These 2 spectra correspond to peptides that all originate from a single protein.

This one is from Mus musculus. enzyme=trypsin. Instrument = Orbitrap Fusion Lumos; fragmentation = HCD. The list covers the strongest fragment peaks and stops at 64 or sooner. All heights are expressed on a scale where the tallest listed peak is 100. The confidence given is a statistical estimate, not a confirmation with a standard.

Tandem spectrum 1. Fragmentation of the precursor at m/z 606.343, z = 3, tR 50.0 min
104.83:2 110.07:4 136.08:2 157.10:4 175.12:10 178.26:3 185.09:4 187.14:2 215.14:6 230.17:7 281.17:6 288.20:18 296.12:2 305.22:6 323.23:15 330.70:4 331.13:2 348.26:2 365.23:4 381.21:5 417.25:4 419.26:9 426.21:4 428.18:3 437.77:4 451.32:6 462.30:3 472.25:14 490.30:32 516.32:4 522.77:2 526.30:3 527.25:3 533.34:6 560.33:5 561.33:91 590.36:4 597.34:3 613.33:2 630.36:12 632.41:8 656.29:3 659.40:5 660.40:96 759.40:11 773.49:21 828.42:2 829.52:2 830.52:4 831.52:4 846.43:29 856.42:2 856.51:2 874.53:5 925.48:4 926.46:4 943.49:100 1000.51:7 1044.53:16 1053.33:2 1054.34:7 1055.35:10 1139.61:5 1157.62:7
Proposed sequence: (+304.21)-NAAVLTPSENVEIR
Confidence: very strong
Matched peaks:
104.83 2 none
110.07 4 none
136.08 2 none
157.10 4 int. PS-CO
175.12 10 y1+
178.26 3 none
185.09 4 int. PS
187.14 2 int. LT-CO
215.14 6 int. LT
230.17 7 none
281.17 6 none
288.20 18 y2+
296.12 2 none
305.22 6 intact tag
323.23 15 none
330.70 4 none
331.13 2 int. SEN
348.26 2 none
365.23 4 none
381.21 5 none
417.25 4 y3+
419.26 9 b1+
426.21 4 none
428.18 3 int. PSEN
437.77 4 none
451.32 6 none
462.30 3 a2+
472.25 14 y8++
490.30 32 b2+
516.32 4 y4+
522.77 2 y9++
526.30 3 none
527.25 3 int. PSENV
533.34 6 a3+
560.33 5 none
561.33 91 b3+
590.36 4 none
597.34 3 none
613.33 2 y5-NH3+
630.36 12 y5+
632.41 8 a4+
656.29 3 int. PSENVE
659.40 5 none
660.40 96 b4+
759.40 11 y6+
773.49 21 b5+
828.42 2 y7-H2O+
829.52 2 none
830.52 4 none
831.52 4 none
846.43 29 y7+
856.42 2 none
856.51 2 none
874.53 5 b6+
925.48 4 y8-H2O+
926.46 4 y8-NH3+
943.49 100 y8+
1000.51 7 none
1044.53 16 y9+
1053.33 2 none
1054.34 7 none
1055.35 10 none
1139.61 5 y10-H2O+
1157.62 7 y10+

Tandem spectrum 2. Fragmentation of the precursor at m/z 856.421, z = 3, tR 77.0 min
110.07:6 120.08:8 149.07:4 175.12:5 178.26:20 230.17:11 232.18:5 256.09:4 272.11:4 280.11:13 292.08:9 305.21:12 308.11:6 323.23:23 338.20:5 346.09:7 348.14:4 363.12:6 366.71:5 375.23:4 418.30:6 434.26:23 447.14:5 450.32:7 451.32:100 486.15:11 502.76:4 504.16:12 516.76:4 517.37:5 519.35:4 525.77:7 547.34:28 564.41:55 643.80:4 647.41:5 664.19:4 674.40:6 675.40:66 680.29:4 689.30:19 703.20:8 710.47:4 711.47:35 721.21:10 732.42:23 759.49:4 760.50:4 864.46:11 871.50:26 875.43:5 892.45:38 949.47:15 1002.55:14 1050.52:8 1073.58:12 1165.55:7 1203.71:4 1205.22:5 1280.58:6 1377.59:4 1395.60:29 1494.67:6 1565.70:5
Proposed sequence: (+304.21)-ELQGC(+57.02)GTDDDVAMC(+57.02)FIK(+304.21)
Confidence: very strong
Matched peaks:
110.07 6 none
120.08 8 imm. F
149.07 4 none
175.12 5 none
178.26 20 none
230.17 11 none
232.18 5 none
256.09 4 none
272.11 4 none
280.11 13 int. C(+57.02)F-CO
292.08 9 int. MC(+57.02)
305.21 12 intact tag
308.11 6 int. C(+57.02)F
323.23 23 none
338.20 5 none
346.09 7 int. DDD
348.14 4 none
363.12 6 int. AMC(+57.02)
366.71 5 none
375.23 4 none
418.30 6 none
434.26 23 b1+
447.14 5 int. TDDD
450.32 7 none
451.32 100 y1+
486.15 11 none
502.76 4 none
504.16 12 none
516.76 4 none
517.37 5 none
519.35 4 a2+
525.77 7 none
547.34 28 b2+
564.41 55 y2+
643.80 4 none
647.41 5 a3+
664.19 4 none
674.40 6 none
675.40 66 b3+
680.29 4 none
689.30 19 none
703.20 8 none
710.47 4 none
711.47 35 y3+
721.21 10 none
732.42 23 b4+
759.49 4 none
760.50 4 none
864.46 11 a5+
871.50 26 y4+
875.43 5 b5-NH3+
892.45 38 b5+
949.47 15 b6+
1002.55 14 y5+
1050.52 8 b7+
1073.58 12 y6+
1165.55 7 b8+
1203.71 4 none
1205.22 5 none
1280.58 6 b9+
1377.59 4 b10-H2O+
1395.60 29 b10+
1494.67 6 b11+
1565.70 5 b12+

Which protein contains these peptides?
Obscurin (Obscn, A2AAJ9).